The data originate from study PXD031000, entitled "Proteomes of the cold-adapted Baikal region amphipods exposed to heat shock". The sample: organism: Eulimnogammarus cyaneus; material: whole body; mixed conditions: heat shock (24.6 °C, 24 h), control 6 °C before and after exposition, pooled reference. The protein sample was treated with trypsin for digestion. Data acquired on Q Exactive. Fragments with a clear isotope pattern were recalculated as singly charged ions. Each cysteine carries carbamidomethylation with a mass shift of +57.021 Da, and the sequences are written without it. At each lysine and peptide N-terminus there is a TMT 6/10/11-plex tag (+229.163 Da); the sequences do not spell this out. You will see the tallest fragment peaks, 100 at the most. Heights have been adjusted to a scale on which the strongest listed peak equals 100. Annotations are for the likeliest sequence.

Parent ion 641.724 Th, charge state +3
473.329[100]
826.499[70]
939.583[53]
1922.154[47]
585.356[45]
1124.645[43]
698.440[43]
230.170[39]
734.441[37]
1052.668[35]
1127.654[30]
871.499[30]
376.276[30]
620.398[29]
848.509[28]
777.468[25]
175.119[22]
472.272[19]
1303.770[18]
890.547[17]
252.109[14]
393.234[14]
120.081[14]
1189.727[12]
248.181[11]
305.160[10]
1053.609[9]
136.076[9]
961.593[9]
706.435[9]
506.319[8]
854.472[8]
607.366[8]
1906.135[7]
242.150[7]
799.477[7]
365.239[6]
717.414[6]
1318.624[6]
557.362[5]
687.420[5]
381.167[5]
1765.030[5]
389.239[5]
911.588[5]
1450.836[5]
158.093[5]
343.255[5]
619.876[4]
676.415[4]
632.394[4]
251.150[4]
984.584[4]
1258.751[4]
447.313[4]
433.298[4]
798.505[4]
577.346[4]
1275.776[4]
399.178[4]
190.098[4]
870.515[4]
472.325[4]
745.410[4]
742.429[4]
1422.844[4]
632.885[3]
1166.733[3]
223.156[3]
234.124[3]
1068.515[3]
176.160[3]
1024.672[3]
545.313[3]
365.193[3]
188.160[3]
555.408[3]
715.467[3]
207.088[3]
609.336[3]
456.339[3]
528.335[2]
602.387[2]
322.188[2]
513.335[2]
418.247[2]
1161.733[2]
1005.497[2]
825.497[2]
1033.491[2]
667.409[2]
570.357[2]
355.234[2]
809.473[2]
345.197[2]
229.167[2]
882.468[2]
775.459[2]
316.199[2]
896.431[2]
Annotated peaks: 376.28 (y_1 +K), 473.33 (y_2 +P), 620.40 (y_3 +F), 734.44 (y_4 +N), 871.50 (y_5 +H), 984.58 (y_6 +L), 472.27 (b_2 +NQ), 585.36 (b_3 +I), 698.44 (b_4 +L), 826.50 (b_5 +Q), 939.58 (b_6 +L), 1052.67 (b_7 +L), 1189.73 (b_8 +H), 1303.77 (b_9 +N), 1450.84 (b_10 +F), 602.39 (y_3-H2O), 717.41 (y_4-NH3), 854.47 (y_5-NH3), 809.47 (b_5-NH3), 557.36 (a_3), 798.51 (a_5), 911.59 (a_6), 1024.67 (a_7), 1161.73 (a_8), 1275.78 (a_9), 1422.84 (a_10), 223.16 (int LH-CO), 242.15 (int QI), 251.15 (int LH), 252.11 (int HN), 355.23 (int QIL), 365.19 (int LHN), 399.18 (int HNF), 120.08 (imm. F), 230.17 (cleaved tag)
Proposed peptide: NQILQLLHNFPK
Confidence: near certain, 99%
Molecular formula: C84[13C]8H149N21[15N]2O21 | Matched intensity: 59% | Order not shown by the fragments: N1-Q2